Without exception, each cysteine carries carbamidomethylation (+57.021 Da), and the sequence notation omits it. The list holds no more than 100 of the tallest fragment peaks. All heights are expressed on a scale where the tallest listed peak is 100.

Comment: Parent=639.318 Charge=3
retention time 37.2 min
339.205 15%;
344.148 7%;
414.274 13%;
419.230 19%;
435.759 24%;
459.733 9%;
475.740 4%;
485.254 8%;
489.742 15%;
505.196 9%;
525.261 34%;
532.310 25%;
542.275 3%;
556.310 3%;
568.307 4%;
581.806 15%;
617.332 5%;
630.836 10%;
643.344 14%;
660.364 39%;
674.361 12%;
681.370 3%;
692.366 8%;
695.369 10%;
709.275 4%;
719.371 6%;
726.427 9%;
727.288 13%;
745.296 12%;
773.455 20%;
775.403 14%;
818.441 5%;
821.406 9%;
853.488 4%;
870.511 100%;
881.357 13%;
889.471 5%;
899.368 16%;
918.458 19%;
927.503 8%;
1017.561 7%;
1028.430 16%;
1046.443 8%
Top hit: SSGGMGGPGGPGFPLQIGQSK, probability 90%
Mods: none
Chemical formula: C82H130N24O27S
Monoisotopic mass: 1914.9258 Da
Intensity explained: 58%
Backbone bonds with an ion: 8 of 20
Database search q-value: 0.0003
Precursor neutral mass: 1914.932 Da
Ion assignments:
y(4)	419.23
y(5)	532.31
y(6)	660.36
y(7)	773.46
y(8)	870.51
y(8)²⁺	435.76
y(9)	1017.56
y(13)²⁺	643.34
b(10)	745.30
b(12)	899.37
b(13)	1046.44
y(8)-NH3	853.49
b(10)-H2O	727.29
b(12)-H2O	881.36
b(13)-H2O	1028.43
int(PLQ)	339.21
Probably mixed in: LVAYHEAGHALVGALMPEYDPVAK (4+, m/z 638.58): y(4) 414.27, y(6) 692.37, y(7) 821.41, y(8) 918.46

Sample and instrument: The sample under study is from Arabidopsis thaliana. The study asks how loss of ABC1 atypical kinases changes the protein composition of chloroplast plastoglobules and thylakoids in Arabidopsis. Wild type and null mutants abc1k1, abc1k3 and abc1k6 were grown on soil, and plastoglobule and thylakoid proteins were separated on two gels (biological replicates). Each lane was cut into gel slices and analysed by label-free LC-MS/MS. For digestion, trypsin was used. Instrument of acquisition: Q Exactive.